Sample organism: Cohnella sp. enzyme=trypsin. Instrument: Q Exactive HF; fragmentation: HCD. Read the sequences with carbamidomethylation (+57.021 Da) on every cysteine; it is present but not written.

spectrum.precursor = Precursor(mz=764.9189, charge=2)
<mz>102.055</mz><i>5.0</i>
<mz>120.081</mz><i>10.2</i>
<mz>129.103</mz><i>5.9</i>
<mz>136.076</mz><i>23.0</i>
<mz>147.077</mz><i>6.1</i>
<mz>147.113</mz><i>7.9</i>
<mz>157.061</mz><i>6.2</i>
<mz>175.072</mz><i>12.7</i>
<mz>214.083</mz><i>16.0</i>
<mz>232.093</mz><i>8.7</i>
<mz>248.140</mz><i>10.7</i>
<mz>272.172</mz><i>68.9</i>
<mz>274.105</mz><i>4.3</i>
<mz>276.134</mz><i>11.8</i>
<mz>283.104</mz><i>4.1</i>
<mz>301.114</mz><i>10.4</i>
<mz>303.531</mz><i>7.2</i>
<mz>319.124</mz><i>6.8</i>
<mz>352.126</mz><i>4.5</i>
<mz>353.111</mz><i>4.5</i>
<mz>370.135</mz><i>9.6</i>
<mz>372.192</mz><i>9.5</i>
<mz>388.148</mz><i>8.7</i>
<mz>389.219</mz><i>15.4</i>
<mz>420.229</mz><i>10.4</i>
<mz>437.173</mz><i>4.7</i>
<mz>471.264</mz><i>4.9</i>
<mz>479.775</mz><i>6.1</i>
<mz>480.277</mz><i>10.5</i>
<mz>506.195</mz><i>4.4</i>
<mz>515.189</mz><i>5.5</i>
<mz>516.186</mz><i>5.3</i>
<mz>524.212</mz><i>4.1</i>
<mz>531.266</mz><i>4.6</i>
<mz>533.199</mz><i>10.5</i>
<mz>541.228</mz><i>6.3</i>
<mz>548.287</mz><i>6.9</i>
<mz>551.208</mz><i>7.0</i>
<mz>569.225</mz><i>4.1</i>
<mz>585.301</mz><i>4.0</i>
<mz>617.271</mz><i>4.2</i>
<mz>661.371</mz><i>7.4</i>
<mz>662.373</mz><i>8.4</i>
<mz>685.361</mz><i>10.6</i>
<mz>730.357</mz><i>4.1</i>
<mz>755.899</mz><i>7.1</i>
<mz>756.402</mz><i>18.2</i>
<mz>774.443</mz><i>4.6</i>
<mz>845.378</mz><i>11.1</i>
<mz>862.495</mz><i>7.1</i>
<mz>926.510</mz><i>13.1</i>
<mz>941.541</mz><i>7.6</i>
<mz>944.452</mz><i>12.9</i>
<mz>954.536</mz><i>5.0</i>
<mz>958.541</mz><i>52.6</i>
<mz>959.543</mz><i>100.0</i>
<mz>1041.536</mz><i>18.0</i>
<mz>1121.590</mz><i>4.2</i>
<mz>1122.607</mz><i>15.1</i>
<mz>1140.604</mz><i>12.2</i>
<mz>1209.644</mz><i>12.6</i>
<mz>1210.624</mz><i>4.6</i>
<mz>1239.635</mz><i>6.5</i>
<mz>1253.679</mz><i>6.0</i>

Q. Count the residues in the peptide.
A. Residues: 14.

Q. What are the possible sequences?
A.
  QFLVDGLAGIQDPR 90%

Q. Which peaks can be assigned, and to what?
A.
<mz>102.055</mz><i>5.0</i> ?
<mz>120.081</mz><i>10.2</i> Imm-F
<mz>129.103</mz><i>5.9</i> ?
<mz>136.076</mz><i>23.0</i> ?
<mz>147.077</mz><i>6.1</i> ?
<mz>147.113</mz><i>7.9</i> ?
<mz>157.061</mz><i>6.2</i> ?
<mz>175.072</mz><i>12.7</i> ?
<mz>214.083</mz><i>16.0</i> ?
<mz>232.093</mz><i>8.7</i> ?
<mz>248.140</mz><i>10.7</i> a(2)+
<mz>272.172</mz><i>68.9</i> y(2)+
<mz>274.105</mz><i>4.3</i> ?
<mz>276.134</mz><i>11.8</i> b(2)+
<mz>283.104</mz><i>4.1</i> ?
<mz>301.114</mz><i>10.4</i> ?
<mz>303.531</mz><i>7.2</i> ?
<mz>319.124</mz><i>6.8</i> ?
<mz>352.126</mz><i>4.5</i> ?
<mz>353.111</mz><i>4.5</i> ?
<mz>370.135</mz><i>9.6</i> ?
<mz>372.192</mz><i>9.5</i> b(3)-NH3+
<mz>388.148</mz><i>8.7</i> ?
<mz>389.219</mz><i>15.4</i> b(3)+
<mz>420.229</mz><i>10.4</i> ?
<mz>437.173</mz><i>4.7</i> ?
<mz>471.264</mz><i>4.9</i> b(4)-NH3+
<mz>479.775</mz><i>6.1</i> ?
<mz>480.277</mz><i>10.5</i> ?
<mz>506.195</mz><i>4.4</i> ?
<mz>515.189</mz><i>5.5</i> ?
<mz>516.186</mz><i>5.3</i> ?
<mz>524.212</mz><i>4.1</i> ?
<mz>531.266</mz><i>4.6</i> ?
<mz>533.199</mz><i>10.5</i> ?
<mz>541.228</mz><i>6.3</i> ?
<mz>548.287</mz><i>6.9</i> ?
<mz>551.208</mz><i>7.0</i> ?
<mz>569.225</mz><i>4.1</i> ?
<mz>585.301</mz><i>4.0</i> b(5)-H2O+
<mz>617.271</mz><i>4.2</i> ?
<mz>661.371</mz><i>7.4</i> ?
<mz>662.373</mz><i>8.4</i> ?
<mz>685.361</mz><i>10.6</i> y(6)+
<mz>730.357</mz><i>4.1</i> ?
<mz>755.899</mz><i>7.1</i> p-H2O++
<mz>756.402</mz><i>18.2</i> y(7)+
<mz>774.443</mz><i>4.6</i> ?
<mz>845.378</mz><i>11.1</i> ?
<mz>862.495</mz><i>7.1</i> ?
<mz>926.510</mz><i>13.1</i> y(9)+
<mz>941.541</mz><i>7.6</i> ?
<mz>944.452</mz><i>12.9</i> ?
<mz>954.536</mz><i>5.0</i> ?
<mz>958.541</mz><i>52.6</i> ?
<mz>959.543</mz><i>100.0</i> ?
<mz>1041.536</mz><i>18.0</i> y(10)+
<mz>1121.590</mz><i>4.2</i> ?
<mz>1122.607</mz><i>15.1</i> ?
<mz>1140.604</mz><i>12.2</i> y(11)+
<mz>1209.644</mz><i>12.6</i> ?
<mz>1210.624</mz><i>4.6</i> ?
<mz>1239.635</mz><i>6.5</i> b(12)-H2O+
<mz>1253.679</mz><i>6.0</i> y(12)+
Probable second peptide in the scan: SSGSSYPSLLQCLK [z=2] - y(1)+ 147.11, b(2)+ 175.07, b(3)+ 232.09, b(4)+ 319.12, y(3)+ 420.23, y(4)+ 548.29, b(6)+ 569.23, y(5)+ 661.37, y(8)+ 958.54